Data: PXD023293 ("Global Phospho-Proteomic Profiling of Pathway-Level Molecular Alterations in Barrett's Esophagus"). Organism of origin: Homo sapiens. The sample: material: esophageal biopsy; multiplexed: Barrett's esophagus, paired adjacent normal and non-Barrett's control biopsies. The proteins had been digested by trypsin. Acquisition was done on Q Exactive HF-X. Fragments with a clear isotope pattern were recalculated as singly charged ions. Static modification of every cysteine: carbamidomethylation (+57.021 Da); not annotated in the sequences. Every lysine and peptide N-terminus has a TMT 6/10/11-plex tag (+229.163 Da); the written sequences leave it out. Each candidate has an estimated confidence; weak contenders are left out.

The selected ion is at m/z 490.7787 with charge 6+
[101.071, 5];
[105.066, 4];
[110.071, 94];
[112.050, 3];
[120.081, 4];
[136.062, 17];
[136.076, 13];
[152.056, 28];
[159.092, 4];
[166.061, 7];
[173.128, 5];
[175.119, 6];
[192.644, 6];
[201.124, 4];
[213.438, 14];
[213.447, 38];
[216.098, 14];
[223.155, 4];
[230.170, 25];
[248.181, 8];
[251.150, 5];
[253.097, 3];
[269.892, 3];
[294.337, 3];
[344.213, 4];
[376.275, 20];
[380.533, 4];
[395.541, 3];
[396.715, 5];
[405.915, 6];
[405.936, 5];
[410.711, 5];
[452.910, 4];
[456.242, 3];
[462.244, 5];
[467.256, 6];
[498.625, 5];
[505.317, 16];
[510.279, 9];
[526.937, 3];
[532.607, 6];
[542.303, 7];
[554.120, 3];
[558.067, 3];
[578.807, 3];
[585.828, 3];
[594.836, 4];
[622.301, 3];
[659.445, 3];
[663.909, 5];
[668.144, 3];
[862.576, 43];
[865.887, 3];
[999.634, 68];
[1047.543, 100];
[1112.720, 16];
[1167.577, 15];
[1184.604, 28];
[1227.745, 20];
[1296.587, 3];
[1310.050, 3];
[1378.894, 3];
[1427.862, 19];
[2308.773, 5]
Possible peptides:
* RMESSINHISQTVDIHKEK (confidence 99%)
Mods: only the fixed ones
Calculated mass: 2938.6267 Da
Precursor error: +0.6 ppm
Explained intensity: 66%
Stretches of unproven order: R1-S5, I9-S10
Peak assignments: 101.071 imm Q, 110.071 imm H, 173.128 internal-SI-CO, 201.124 internal-SI, 216.098 internal-SQ, 223.155 internal-HI-CO, 230.170 tag ion, 251.150 internal-HI, 376.275 y1, 395.541 b8^3+, 410.711 b5^2+, 462.244 b10^3+, 467.256 b6^2+, 505.317 y2, 663.909 y7^2+, 862.576 y3, 999.634 y4, 1047.543 b7, 1112.720 y5, 1167.577 b8-NH3, 1184.604 b8, 1227.745 y6, 1427.862 y8